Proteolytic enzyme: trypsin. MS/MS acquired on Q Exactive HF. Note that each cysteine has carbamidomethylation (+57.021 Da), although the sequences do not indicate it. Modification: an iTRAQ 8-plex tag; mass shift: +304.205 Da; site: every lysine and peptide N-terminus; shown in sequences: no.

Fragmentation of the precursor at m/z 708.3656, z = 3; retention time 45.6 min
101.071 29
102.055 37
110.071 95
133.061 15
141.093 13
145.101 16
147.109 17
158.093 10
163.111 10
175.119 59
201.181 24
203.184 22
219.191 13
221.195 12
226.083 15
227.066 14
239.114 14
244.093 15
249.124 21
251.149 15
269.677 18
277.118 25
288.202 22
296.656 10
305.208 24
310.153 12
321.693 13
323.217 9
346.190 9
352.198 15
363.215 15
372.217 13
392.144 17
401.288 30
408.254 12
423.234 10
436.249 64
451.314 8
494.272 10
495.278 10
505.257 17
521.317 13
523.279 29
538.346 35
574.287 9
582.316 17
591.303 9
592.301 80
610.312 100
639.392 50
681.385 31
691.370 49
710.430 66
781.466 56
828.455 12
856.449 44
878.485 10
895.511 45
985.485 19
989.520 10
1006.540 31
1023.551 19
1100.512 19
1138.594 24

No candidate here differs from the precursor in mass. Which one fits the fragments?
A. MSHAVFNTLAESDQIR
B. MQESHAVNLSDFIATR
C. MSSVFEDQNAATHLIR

Choose C, MSSVFEDQNAATHLIR.

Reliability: 99%
Peaks accounted for: 175.119 = y1 | 288.202 = y2 | 401.288 = y3 | 538.346 = y4 | 269.677 = y4++ | 639.392 = y5 | 710.430 = y6 | 781.466 = y7 | 895.511 = y8 | 1023.551 = y9 | 1138.594 = y10 | 436.249 = b1 | 523.279 = b2 | 610.312 = b3 | 856.449 = b5 | 985.485 = b6 | 1100.512 = b7 | 158.093 = y1-NH3 | 521.317 = y4-NH3 | 878.485 = y8-NH3 | 1006.540 = y9-NH3 | 592.301 = b3-H2O | 691.370 = b4-H2O | 408.254 = a1 | 582.316 = a3 | 828.455 = a5 | 239.114 = internal TH | 244.093 = internal DQ | 249.124 = internal FE-CO | 251.149 = internal HL | 277.118 = internal FE | 310.153 = internal ATH | 352.198 = internal THL | 392.144 = internal FED | 423.234 = internal ATHL | 101.071 = Q immonium | 102.055 = E immonium | 110.071 = H immonium